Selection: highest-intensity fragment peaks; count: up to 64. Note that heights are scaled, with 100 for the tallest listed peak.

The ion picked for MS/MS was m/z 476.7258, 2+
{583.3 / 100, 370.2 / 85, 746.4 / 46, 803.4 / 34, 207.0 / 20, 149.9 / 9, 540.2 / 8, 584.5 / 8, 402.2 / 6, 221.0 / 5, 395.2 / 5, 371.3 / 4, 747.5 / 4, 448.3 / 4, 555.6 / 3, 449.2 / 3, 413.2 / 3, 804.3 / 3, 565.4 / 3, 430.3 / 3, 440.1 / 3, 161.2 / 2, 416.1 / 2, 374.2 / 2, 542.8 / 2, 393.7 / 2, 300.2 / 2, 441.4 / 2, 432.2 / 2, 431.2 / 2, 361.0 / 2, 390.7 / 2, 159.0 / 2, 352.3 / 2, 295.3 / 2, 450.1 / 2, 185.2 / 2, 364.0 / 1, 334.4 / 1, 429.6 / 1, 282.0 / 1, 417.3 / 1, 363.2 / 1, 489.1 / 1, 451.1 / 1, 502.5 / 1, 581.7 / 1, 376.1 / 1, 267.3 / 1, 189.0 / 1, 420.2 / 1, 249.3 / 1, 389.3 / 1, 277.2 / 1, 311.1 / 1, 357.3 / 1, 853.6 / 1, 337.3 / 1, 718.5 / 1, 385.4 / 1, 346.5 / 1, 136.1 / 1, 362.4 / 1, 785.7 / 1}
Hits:
1. DPSIGIYGM, probability 99%
Modified residues: none; Precursor mass error: -0.1 ppm; Bond coverage: 4 of 8; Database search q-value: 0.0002; From protein: Large ribosomal subunit protein uL5A (rpl1101, P0CT77); Position in protein: 117-125; Precursor neutral mass: 951.437 Da
Fragment matches: b(6) at 583.3; y(3) at 370.2; b(7) at 746.4; b(8) at 803.4; y(2) at 207.0; y(1) at 149.9; y(5) at 540.2; b(4)-H2O at 395.2; y(3) 13C at 371.3; b(7) 13C at 747.5; b(4) at 413.2; b(8) 13C at 804.3

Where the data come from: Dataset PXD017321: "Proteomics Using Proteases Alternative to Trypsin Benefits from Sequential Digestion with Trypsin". Species of origin: Schizosaccharomyces pombe OY26. Sample conditions: strain: oy26; material: whole cell lysate; extract: in-gel digest with AspN. The protease used was Asp-N. How were the spectra acquired? On LTQ Orbitrap Elite, using CID. The fragment scans are low resolution (about ±0.5 m/z).